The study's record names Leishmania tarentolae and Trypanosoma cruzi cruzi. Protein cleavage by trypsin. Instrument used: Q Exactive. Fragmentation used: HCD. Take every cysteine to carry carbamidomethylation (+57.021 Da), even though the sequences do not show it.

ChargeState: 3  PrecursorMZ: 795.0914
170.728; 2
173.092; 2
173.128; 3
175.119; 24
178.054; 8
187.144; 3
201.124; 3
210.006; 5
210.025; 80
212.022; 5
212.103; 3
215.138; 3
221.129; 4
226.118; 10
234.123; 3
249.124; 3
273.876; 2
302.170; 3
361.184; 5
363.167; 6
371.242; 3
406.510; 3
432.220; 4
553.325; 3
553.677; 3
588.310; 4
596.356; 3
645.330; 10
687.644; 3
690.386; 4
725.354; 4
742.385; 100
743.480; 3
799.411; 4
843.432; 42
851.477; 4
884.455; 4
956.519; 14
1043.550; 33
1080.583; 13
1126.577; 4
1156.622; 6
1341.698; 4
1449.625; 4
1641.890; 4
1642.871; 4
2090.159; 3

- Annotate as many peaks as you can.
  173.128 -> internal-LS-CO, 175.119 -> y1+, 187.144 -> internal-TL-CO, 201.124 -> internal-LS, 212.103 -> internal-PGG, 215.138 -> internal-TL, 226.118 -> b3-NH3+, 302.170 -> internal-STL, 361.184 -> y3+, 371.242 -> b4+, 432.220 -> y4+, 588.310 -> y6+, 596.356 -> b6+, 645.330 -> y7+, 725.354 -> y8-NH3+, 742.385 -> y8+, 843.432 -> y9+, 851.477 -> b9+, 956.519 -> y10+, 1043.550 -> y11+, 1126.577 -> b12+, 1156.622 -> y12+, 1641.890 -> b17+

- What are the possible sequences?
  1) GGKKPQPSASTSTLSLTPGGVAADR | 99%

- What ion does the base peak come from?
  The identity of the m/z 742.385 peak is y8+: the last 8 residues (PGGVAADR), charge 1+.

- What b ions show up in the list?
  b4, b6, b9, b12 and b17.